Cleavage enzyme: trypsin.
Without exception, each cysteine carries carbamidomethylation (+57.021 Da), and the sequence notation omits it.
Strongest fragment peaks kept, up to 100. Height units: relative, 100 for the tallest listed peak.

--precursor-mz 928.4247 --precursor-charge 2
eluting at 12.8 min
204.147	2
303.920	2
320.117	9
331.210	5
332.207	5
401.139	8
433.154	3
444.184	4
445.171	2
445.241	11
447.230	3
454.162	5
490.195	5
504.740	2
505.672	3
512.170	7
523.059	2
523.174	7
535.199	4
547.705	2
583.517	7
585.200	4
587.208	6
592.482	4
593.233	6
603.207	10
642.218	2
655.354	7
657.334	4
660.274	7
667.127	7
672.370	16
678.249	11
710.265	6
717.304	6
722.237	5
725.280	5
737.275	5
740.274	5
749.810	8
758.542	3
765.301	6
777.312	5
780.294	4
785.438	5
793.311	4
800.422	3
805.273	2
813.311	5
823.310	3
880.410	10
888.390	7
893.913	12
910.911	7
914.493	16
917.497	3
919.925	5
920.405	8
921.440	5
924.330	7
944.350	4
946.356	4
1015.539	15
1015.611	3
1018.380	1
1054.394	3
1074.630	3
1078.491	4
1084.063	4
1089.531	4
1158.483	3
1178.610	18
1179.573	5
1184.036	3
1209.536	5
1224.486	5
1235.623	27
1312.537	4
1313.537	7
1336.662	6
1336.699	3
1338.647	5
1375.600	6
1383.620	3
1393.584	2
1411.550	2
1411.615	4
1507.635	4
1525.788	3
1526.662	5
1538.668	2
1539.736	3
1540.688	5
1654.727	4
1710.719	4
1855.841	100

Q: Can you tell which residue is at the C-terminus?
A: K = lysine.

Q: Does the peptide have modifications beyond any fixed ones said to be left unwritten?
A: None.

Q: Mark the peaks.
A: y_4 (445.241); y_6 (672.370); y_7 (785.438); y_8 (914.493); y_9 (1015.539); y_10 (1178.610); y_11 (1235.623); y_12 (1336.662); b_7 (678.249); b_12 (1312.537); b_13 (1411.615); b_6-H2O (603.207); b_9-H2O (924.330); b_13-H2O (1393.584); b_14-H2O (1507.635); p-NH3++ (919.925); p (1855.841); b_12 isotope (1313.537)

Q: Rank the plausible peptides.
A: {"AMDDSTGYTELQVNPSK": "99%"}

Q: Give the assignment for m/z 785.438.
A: m/z 785.438 is y_7: the last 7 residues (LQVNPSK), charge 1+.

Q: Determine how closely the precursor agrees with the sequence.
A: The expected m/z is 928.4226, making the error +2.3 ppm.

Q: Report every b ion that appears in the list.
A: b7, b12 and b13.

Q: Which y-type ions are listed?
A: y4, y6, y7, y8, y9, y10, y11 and y12.